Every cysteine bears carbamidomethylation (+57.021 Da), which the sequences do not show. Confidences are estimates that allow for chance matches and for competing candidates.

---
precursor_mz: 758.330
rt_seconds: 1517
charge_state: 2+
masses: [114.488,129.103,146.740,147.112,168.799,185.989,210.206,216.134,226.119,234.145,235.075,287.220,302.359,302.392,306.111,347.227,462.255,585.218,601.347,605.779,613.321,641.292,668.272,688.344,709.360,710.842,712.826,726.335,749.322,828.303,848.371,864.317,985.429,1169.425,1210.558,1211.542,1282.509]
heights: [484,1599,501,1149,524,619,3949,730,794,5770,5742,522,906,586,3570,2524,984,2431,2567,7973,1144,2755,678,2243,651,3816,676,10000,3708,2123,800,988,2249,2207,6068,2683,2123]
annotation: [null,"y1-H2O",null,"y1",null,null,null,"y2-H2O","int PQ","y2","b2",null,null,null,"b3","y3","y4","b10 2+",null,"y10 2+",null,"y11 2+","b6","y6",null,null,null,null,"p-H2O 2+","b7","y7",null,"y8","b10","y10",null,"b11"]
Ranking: {"M[+15.9949]SAPQHCPEDISK": "confident, 99%"}
Modifications: oxidation on M1 | Molecular formula: C61H98N18O23S2 | Matched intensity: 66% | Cleavages seen: 9 of 12 | Source protein: Tyrosine-protein kinase Fer (FER, P16591) | Order taken from the database: M1-S2, P4-Q5, P8-E9

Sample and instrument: Origin (species): Homo sapiens. Experimental condition: material: cultured breast cancer cells. Digestion protease: trypsin. Dissociation method: HCD.